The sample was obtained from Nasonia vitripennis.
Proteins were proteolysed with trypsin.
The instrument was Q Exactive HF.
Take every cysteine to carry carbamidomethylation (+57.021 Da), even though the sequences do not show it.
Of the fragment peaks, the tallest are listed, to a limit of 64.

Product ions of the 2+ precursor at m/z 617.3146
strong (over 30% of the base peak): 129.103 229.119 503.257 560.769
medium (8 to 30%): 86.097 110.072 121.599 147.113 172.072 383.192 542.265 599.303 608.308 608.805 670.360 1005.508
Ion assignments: 147.113 y1 +K; 542.265 y5; 670.360 y6 +K; 1005.508 y9 +ATY; 503.257 y9++; 560.769 y10++ +D; 229.119 b2 +LD; 129.103 y1-H2O; 383.192 b4-H2O; 608.308 precursor-H2O++; 608.805 precursor-NH3++; 172.072 int GN; 86.097 imm. L/I; 110.072 imm. H
Leading candidate: LDATYKHSGNK - firm, 99%
Mods: none; Calculated mass: 1232.6149 Da; Cleavages seen: 5 of 10; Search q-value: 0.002; Organism: Nasonia vitripennis; Order not shown by the fragments: A3-Y5, H7-N10